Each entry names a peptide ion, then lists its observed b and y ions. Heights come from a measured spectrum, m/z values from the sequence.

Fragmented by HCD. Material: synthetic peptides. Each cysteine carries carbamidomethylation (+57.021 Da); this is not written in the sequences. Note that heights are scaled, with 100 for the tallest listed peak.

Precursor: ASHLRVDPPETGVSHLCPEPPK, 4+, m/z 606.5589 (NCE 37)
341.218: 100% [y3+]
390.212: 61% [b7++]
244.166: 42% [y2+]
779.416: 34% [b7+]
147.113: 20% [y1+]
438.738: 15% [b8++]
727.344: 12% [y6+]
727.357: 12% [b20+++]
567.314: 11% [y5+]
296.135: 10% [b3+]
822.906: 8% [y15++]
159.076: 8% [b2+]
774.380: 7% [y14++]
630.820: 6% [b12++]
840.428: 6% [y7+]
283.164: 6% [b5++]
661.332: 6% [y12++]
489.247: 4% [y8++]
876.469: 4% [b8+]
551.786: 4% [b10++]
1064.519: 3% [y9+]
977.484: 3% [b18++]
977.487: 3% [y8+]
565.320: 3% [b5+]
528.602: 3% [b15+++]
171.113: 3% [y3++]
487.264: 3% [b9++]
532.763: 2% [y9++]
1260.633: 2% [b12+]
664.389: 2% [b6+]

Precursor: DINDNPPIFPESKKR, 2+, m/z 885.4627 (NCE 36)
1198.694: 100% [y10+]
1101.641: 88% [y9+]
599.851: 70% [y10++]
744.436: 56% [y6+]
891.505: 44% [y7+]
175.119: 25% [y1+]
229.118: 21% [b2+]
551.324: 15% [y9++]
518.341: 14% [y4+]
458.188: 12% [b4+]
446.256: 12% [y7++]
343.161: 11% [b3+]
1004.589: 10% [y8+]
1312.737: 9% [y11+]
572.231: 8% [b5+]

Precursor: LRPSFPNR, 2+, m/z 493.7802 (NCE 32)
717.368: 100% [y6+]
270.192: 32% [b2+]
175.119: 22% [y1+]
601.346: 21% [b5+]
359.188: 20% [y6++]
812.441: 13% [b7+]
437.238: 7% [y7++]
386.215: 7% [y3+]
620.315: 6% [y5+]
533.283: 5% [y4+]
454.277: 3% [b4+]
698.398: 2% [b6+]
349.703: 2% [b6++]
301.176: 1% [b5++]
289.162: 1% [y2+]
873.469: 1% [y7+]

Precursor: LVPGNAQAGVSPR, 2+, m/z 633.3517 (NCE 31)
527.275: 100% [y11++]
1053.544: 15% [y11+]
586.331: 10% [y6+]
515.294: 9% [y5+]
714.389: 8% [y7+]
359.204: 6% [y3+]
956.491: 5% [y10+]
213.160: 4% [b2+]
785.426: 4% [y8+]
175.119: 4% [y1+]
899.469: 4% [y9+]
808.431: 3% [b9+]
272.172: 2% [y2+]
576.810: 2% [y12++]
458.272: 1% [y4+]

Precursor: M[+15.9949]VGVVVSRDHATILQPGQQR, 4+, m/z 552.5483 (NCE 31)
585.310: 100% [y5+]
293.159: 27% [y5++]
634.824: 25% [b12++]
682.357: 16% [y12++]
691.366: 15% [b13++]
488.258: 12% [y4+]
747.909: 11% [b14++]
584.301: 7% [b11++]
713.369: 7% [y6+]
247.111: 5% [b2+]
423.552: 5% [b12+++]
548.782: 4% [b10++]
461.247: 4% [b13+++]
455.241: 3% [y12+++]
811.938: 3% [b15++]
403.201: 3% [b4+]
431.236: 3% [y3+]
304.133: 2% [b3+]
175.119: 2% [y1+]
826.453: 2% [y7+]
498.941: 2% [b14+++]
303.178: 2% [y2+]
502.269: 1% [b5+]
541.628: 1% [b15+++]
389.869: 1% [b11+++]
1248.681: 1% [y11+]
601.338: 1% [b6+]

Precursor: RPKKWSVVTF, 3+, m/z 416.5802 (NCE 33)
166.086: 100% [y1+]
441.769: 38% [b7++]
267.134: 23% [y2+]
491.303: 22% [b8++]
882.531: 10% [b7+]
254.161: 9% [b2+]
392.235: 8% [b6++]
696.430: 7% [b5+]
382.256: 7% [b3+]
510.351: 5% [b4+]
348.719: 5% [b5++]
783.462: 5% [b6+]
541.827: 4% [b9++]
255.679: 2% [b4++]

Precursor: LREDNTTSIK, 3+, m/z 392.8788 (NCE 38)
147.113: 100% [y1+]
514.262: 53% [b4+]
628.305: 36% [b5+]
347.229: 32% [y3+]
448.277: 22% [y4+]
260.197: 20% [y2+]
270.192: 16% [b2+]
399.235: 13% [b3+]

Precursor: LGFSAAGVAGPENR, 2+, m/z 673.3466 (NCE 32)
799.406: 100% [y8+]
643.316: 87% [y6+]
870.443: 76% [y9+]
572.279: 55% [y5+]
175.119: 41% [y1+]
941.480: 32% [y10+]
1028.512: 27% [y11+]
742.384: 24% [y7+]
515.257: 18% [y4+]
171.113: 15% [b2+]
289.162: 10% [y2+]
588.294: 10% [y12++]
318.181: 10% [b3+]
405.213: 9% [b4+]
1232.602: 9% [y13+]
604.309: 8% [b7+]
703.377: 6% [b8+]

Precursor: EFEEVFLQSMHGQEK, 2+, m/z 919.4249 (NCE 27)
1204.578: 100% [y10+]
1057.510: 73% [y9+]
816.367: 28% [y7+]
535.203: 26% [b4+]
1432.689: 23% [y12+]
634.272: 20% [b5+]
461.235: 19% [y4+]
1303.646: 16% [y11+]
277.118: 16% [b2+]

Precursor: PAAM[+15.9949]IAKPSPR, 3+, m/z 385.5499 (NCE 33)
456.257: 100% [y4+]
175.119: 43% [y1+]
387.170: 23% [b4+]
655.389: 19% [y6+]
228.632: 17% [y4++]
584.352: 16% [y5+]
240.134: 16% [b3+]
458.258: 15% [y8++]
493.776: 14% [y9++]
529.295: 13% [y10++]
169.097: 13% [b2+]
500.254: 11% [b5+]
272.172: 11% [y2+]

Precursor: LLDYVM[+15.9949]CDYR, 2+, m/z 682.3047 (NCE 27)
1137.434: 100% [y8+]
760.275: 61% [y5+]
859.344: 43% [y6+]
342.202: 42% [b3+]
227.175: 38% [b2+]
1022.407: 32% [y7+]
338.182: 27% [y2+]
613.240: 18% [y4+]
1250.518: 10% [y9+]
625.763: 9% [y9++]
511.707: 8% [y7++]
430.175: 8% [y6++]
505.266: 7% [b4+]
569.221: 6% [y8++]
175.119: 5% [y1+]
453.209: 4% [y3+]
604.334: 4% [b5+]
1026.427: 2% [b8+]
751.370: 1% [b6+]
380.641: 1% [y5++]
1189.490: 1% [b9+]